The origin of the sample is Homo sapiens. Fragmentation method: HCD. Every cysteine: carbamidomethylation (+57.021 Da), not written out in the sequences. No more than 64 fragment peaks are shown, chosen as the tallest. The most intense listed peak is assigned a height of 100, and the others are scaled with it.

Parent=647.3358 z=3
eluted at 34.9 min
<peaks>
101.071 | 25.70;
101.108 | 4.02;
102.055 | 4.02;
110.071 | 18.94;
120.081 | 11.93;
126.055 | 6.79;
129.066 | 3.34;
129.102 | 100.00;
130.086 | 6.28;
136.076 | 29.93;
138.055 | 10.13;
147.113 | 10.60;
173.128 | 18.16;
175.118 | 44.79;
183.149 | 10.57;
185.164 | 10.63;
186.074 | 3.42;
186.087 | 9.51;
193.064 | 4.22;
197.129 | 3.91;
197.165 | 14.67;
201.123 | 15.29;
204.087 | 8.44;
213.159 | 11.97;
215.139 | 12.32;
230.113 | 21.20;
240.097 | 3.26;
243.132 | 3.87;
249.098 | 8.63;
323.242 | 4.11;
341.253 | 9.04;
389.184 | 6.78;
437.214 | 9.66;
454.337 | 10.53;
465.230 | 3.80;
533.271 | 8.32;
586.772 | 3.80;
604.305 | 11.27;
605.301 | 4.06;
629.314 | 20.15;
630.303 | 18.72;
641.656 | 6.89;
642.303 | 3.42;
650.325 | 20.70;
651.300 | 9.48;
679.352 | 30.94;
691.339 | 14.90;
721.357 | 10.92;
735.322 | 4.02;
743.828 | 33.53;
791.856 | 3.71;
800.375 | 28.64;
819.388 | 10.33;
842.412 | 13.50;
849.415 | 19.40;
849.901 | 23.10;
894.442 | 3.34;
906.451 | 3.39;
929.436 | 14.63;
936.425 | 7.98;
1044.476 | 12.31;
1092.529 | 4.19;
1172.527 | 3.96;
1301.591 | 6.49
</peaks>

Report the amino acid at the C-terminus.
R = arginine.

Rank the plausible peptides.
KIVLGQEQDSYGGKFDR
ID confidence: almost certain, 99%
Competing matches: none close

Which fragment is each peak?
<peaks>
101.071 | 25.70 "immonium Q";
101.108 | 4.02 "a1";
102.055 | 4.02 "immonium E";
110.071 | 18.94 "none";
120.081 | 11.93 "immonium F";
126.055 | 6.79 "none";
129.066 | 3.34 "none";
129.102 | 100.00 "none";
130.086 | 6.28 "none";
136.076 | 29.93 "immonium Y";
138.055 | 10.13 "none";
147.113 | 10.60 "none";
173.128 | 18.16 "none";
175.118 | 44.79 "y1";
183.149 | 10.57 "none";
185.164 | 10.63 "none";
186.074 | 3.42 "none";
186.087 | 9.51 "none";
193.064 | 4.22 "none";
197.129 | 3.91 "none";
197.165 | 14.67 "none";
201.123 | 15.29 "none";
204.087 | 8.44 "none";
213.159 | 11.97 "none";
215.139 | 12.32 "none";
230.113 | 21.20 "none";
240.097 | 3.26 "none";
243.132 | 3.87 "none";
249.098 | 8.63 "none";
323.242 | 4.11 "b3-H2O";
341.253 | 9.04 "b3";
389.184 | 6.78 "none";
437.214 | 9.66 "y3";
454.337 | 10.53 "b4";
465.230 | 3.80 "y8++";
533.271 | 8.32 "none";
586.772 | 3.80 "y10++";
604.305 | 11.27 "none";
605.301 | 4.06 "y5-NH3";
629.314 | 20.15 "none";
630.303 | 18.72 "none";
641.656 | 6.89 "precursor-NH3+++";
642.303 | 3.42 "none";
650.325 | 20.70 "none";
651.300 | 9.48 "y11++";
679.352 | 30.94 "y6";
691.339 | 14.90 "none";
721.357 | 10.92 "none";
735.322 | 4.02 "y13-NH3++";
743.828 | 33.53 "y13++";
791.856 | 3.71 "y14-NH3++";
800.375 | 28.64 "y14++";
819.388 | 10.33 "none";
842.412 | 13.50 "y7";
849.415 | 19.40 "none";
849.901 | 23.10 "y15++";
894.442 | 3.34 "none";
906.451 | 3.39 "y16++";
929.436 | 14.63 "y8";
936.425 | 7.98 "none";
1044.476 | 12.31 "y9";
1092.529 | 4.19 "none";
1172.527 | 3.96 "y10";
1301.591 | 6.49 "y11"
</peaks>

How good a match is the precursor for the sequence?
Computed m/z 647.3339, giving +2.9 ppm error.

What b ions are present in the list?
b3 and b4.

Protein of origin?
Serum amyloid P-component (APCS, P02743), residues 149 to 165.

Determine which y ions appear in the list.
y1, y3, y6, y7, y8, y9, y10, y11, y13, y14, y15 and y16.